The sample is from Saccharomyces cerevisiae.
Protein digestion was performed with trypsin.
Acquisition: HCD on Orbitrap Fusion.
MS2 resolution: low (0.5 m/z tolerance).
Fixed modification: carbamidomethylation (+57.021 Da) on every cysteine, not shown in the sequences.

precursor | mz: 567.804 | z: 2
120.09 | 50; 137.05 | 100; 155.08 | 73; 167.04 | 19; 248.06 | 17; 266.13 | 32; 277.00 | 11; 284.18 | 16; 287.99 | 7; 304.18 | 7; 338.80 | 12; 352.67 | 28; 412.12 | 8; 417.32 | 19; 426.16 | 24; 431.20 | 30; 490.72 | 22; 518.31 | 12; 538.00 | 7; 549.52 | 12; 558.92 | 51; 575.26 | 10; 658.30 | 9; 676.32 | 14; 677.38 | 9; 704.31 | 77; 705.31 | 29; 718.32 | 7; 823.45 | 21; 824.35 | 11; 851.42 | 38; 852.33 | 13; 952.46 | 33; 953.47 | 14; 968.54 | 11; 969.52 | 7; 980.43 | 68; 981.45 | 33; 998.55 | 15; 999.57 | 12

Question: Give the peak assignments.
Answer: 155.08 is y1 +K[+8.0142] | 284.18 is y2 +E | 431.20 is y3 +F | 718.32 is y6 +TGE | 968.54 is y8 +HL | 304.18 is b2 +R[+10.0083]H | 518.31 is b4 +LT | 575.26 is b5 +G | 287.99 is b5++ | 704.31 is b6 +E | 352.67 is b6++ | 851.42 is b7 +F | 426.16 is b7++ | 980.43 is b8 +E | 490.72 is b8++ | 137.05 is y1-H2O | 266.13 is y2-H2O | 676.32 is a6 | 823.45 is a7 | 417.32 is b3 or b7-H2O++ | 558.92 is prec-H2O++ | 120.09 is imm F | 705.31 is b6 isotope | 852.33 is b7 isotope | 969.52 is y8 isotope | 981.45 is b8 isotope

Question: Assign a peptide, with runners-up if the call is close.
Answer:
- R[+10.0083]HLTGEFEK[+8.0142] 99%

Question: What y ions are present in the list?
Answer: y1, y2, y3, y6 and y8.